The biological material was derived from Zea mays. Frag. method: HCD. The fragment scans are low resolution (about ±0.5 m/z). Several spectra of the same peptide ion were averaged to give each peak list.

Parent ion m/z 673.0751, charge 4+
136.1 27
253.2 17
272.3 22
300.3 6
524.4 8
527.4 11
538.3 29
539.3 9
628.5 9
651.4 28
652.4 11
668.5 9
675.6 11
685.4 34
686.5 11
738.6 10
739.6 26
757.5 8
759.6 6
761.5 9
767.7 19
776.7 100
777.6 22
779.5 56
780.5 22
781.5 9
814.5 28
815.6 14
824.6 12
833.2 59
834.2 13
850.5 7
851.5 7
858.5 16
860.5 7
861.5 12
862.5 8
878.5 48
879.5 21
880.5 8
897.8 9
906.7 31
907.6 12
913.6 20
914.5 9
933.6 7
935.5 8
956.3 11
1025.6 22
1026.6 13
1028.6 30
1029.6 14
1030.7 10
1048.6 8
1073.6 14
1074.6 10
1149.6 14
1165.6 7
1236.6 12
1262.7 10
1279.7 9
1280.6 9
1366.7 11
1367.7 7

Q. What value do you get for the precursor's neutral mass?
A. Taking the proton mass 1.00728 off the m/z and then multiplying by 4 gives 2688.271 Da.

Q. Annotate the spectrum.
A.
- 272.3: y2
- 628.5: y5
- 685.4: y6
- 814.5: y7
- 913.6: y8
- 1028.6: y9
- 1165.6: y10
- 1279.7: y12
- 1366.7: y13
- 776.7: y15(2+)
- 833.2: y16(2+)
- 906.7: y17(2+)
- 956.3: y18(2+)
- 253.2: b2
- 538.3: b5
- 651.4: b6
- 779.5: b7
- 878.5: b8
- 1025.6: b9
- 1262.7: y12-NH3
- 860.5: b8-H2O
- 861.5: b8-NH3
- 850.5: a8
- 539.3: b5+i
- 652.4: b6+i
- 686.5: y6+i
- 780.5: b7+i
- 815.6: y7+i
- 862.5: b8-NH3+i
- 879.5: b8+i
- 914.5: y8+i
- 1026.6: b9+i
- 1029.6: y9+i
- 1367.7: y13+i

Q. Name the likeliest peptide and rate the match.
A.
- DHPGMIQVFLGQSGGHDVEGNELPR (confidence 99%)